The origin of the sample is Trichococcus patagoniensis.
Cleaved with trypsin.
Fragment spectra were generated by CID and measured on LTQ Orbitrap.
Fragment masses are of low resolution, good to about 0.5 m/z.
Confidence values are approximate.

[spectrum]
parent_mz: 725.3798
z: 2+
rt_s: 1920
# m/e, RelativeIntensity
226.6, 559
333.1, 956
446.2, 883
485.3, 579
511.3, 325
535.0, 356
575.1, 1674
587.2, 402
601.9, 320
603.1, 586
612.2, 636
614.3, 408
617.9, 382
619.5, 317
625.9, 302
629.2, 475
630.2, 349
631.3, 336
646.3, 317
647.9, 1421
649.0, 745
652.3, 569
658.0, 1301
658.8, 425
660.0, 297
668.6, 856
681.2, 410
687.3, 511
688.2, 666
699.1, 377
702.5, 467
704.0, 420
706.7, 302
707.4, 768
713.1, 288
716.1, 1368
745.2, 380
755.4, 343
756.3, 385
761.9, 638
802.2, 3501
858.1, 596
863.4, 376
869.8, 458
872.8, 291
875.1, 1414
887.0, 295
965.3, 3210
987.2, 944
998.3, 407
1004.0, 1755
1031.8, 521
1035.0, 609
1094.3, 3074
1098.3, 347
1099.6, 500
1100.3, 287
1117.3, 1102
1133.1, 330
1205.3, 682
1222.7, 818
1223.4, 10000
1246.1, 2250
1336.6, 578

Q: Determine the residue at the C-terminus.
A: Lysine, written K.

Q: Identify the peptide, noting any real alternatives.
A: ILEEYNIELEGK
Reliability: 0.99

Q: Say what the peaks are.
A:
| m/z | ion |
|---|---|
| 333.1 | y3 |
| 446.2 | y4 |
| 575.1 | y5 |
| 688.2 | y6 |
| 802.2 | y7 |
| 965.3 | y8 |
| 1094.3 | y9 |
| 1223.4 | y10 |
| 612.2 | y10++ |
| 1336.6 | y11 |
| 668.6 | y11++ |
| 647.9 | b5 |
| 875.1 | b7 |
| 1117.3 | b9 |
| 745.2 | b6-NH3 |
| 858.1 | b7-NH3 |
| 987.2 | b8-NH3 |
| 716.1 | precursor-H2O++ |
| 649.0 | b5 iso1 |

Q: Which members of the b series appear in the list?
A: b5, b7 and b9.

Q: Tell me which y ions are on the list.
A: y3, y4, y5, y6, y7, y8, y9, y10 and y11.

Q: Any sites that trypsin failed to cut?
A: The peptide contains none.